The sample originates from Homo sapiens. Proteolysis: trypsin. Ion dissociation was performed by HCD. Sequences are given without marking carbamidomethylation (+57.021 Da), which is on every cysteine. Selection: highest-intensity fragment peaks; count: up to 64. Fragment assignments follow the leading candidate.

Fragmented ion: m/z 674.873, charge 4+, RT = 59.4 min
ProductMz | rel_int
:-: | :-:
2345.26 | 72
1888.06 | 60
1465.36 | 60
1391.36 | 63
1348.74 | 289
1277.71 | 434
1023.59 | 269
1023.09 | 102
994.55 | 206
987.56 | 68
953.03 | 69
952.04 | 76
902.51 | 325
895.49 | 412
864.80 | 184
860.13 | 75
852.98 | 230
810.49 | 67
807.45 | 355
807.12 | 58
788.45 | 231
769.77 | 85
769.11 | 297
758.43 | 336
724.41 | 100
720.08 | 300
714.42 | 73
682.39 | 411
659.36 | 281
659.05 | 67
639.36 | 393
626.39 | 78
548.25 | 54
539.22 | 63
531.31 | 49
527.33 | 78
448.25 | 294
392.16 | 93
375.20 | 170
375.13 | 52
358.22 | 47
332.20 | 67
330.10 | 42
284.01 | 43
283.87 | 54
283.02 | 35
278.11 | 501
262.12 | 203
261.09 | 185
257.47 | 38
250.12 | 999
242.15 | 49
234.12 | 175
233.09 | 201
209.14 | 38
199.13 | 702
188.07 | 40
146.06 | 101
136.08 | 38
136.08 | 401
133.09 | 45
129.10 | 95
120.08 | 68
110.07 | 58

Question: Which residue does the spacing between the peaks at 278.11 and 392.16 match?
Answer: gap=114.05; residue=asparagine (N); residue mass=114.04

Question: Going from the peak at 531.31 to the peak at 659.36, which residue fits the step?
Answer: Measured gap 128.05 versus residue mass 128.06: a match to glutamine (Q).

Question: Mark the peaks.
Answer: y4 (531.31); y5 (659.36); y6 (758.43); y7 (895.49); y7(2+) (448.25); y8 (994.55); y8(3+) (332.20); y11 (1277.71); y11(2+) (639.36); y13(2+) (724.41); y14(2+) (788.45); y15(2+) (852.98); y16(2+) (902.51); y17(2+) (952.04); y18(2+) (987.56); y19(2+) (1023.09); y19(3+) (682.39); y20(3+) (720.08); y21(3+) (769.11); y22(3+) (807.12); b2 (278.11); b3 (392.16); b4 (539.22); b12 (1348.74); b2-NH3 (261.09); b3-NH3 (375.13); a2 (250.12); internal NF-CO (234.12); internal QL (242.15); internal NF (262.12); internal NFI (375.20); imm(H) (110.07); imm(F) (120.08); imm(Y) (136.08)

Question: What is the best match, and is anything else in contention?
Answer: NYNFIAAVVEKVAPSVVHVQLWGR
Assignment confidence: 99%

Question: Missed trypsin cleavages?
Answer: The count is 1, after K11.

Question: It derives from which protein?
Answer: Serine protease HTRA4 (HTRA4, P83105), residues 166 to 189.

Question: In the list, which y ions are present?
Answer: y4, y5, y6, y7, y8, y11, y13, y14, y15, y16, y17, y18, y19, y20, y21 and y22.